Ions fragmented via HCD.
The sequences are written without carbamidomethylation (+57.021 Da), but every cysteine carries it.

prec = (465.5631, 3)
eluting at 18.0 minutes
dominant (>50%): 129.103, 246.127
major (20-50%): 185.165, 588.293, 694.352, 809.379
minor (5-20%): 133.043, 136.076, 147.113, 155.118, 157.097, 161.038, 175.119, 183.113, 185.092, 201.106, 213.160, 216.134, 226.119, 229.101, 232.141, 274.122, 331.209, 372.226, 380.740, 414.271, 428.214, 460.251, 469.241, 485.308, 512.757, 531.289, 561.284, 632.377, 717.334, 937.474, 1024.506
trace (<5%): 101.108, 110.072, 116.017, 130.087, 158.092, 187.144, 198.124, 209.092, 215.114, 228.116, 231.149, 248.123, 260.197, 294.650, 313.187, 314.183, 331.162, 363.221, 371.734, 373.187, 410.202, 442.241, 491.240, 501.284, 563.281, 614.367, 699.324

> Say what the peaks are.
{"y1": 175.119, "y2": 232.141, "y3": 331.209, "y4": 460.251, "y5": 531.289, "y6": 694.352, "y7": 809.379, "y8": 937.474, "y8^2+": 469.241, "y9": 1024.506, "y9^2+": 512.757, "y10^2+": 561.284, "b2": 274.122, "y1-17": 158.092, "y2-17": 215.114, "y3-17": 314.183, "y4-18": 442.241, "a1": 133.043, "a2": 246.127, "internal-VG-28": 129.103, "internal-VG": 157.097, "internal-PS": 185.092, "internal-SK-18": 198.124, "internal-SK": 216.134, "internal-PSK": 313.187, "internal-SKD": 331.162, "internal-PSKD": 428.214, "imm(K)": 101.108, "imm(Y)": 136.076}

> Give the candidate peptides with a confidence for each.
CLPSKDYAEVGR (0.99)

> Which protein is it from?
Haptoglobin (HP, P00738), residues 266 to 277.